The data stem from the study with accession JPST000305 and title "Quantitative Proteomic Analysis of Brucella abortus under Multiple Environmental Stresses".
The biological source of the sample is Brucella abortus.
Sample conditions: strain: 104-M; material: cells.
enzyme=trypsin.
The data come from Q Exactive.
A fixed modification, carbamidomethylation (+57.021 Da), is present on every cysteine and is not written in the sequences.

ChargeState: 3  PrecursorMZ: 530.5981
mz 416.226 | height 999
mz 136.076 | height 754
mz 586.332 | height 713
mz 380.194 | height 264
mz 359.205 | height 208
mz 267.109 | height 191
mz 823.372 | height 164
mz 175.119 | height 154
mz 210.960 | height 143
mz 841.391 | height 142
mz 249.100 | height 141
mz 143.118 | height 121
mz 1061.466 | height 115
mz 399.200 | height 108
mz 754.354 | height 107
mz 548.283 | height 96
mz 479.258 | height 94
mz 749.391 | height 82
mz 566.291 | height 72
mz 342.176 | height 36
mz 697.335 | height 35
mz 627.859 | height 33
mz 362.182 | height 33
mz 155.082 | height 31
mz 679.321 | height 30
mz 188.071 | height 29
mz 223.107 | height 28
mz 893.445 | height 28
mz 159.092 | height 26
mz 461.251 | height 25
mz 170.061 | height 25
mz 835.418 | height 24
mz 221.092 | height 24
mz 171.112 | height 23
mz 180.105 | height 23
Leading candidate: EHLVSMGSYGIGPSR
Confidence: almost certain, 99%
Modified residues: none | Calculated mass: 1588.7668 Da | Precursor mass error: +3.6 ppm | Share of listed intensity explained: 94% | Species: Brucella abortus | Measured neutral mass: 1588.772 Da | Residues whose order the peaks leave open: E1-H2, P13-S14
Peak assignments: 136.076 is Y immonium, 143.118 is int. GI-CO, 155.082 is int. GP, 171.112 is int. GI, 175.119 is y(1), 180.105 is y(3) 2+, 221.092 is int. YG, 249.100 is b(2)-H2O, 267.109 is b(2), 342.176 is y(3)-NH3, 359.205 is y(3), 362.182 is b(3)-H2O, 380.194 is b(3), 399.200 is y(4)-NH3, 416.226 is y(4), 461.251 is b(4)-H2O, 479.258 is b(4), 548.283 is b(5)-H2O, 566.291 is b(5), 586.332 is y(6), 679.321 is b(6)-H2O, 697.335 is b(6), 749.391 is y(7), 754.354 is b(7), 823.372 is b(8)-H2O, 841.391 is b(8), 893.445 is y(9), 1061.466 is b(10)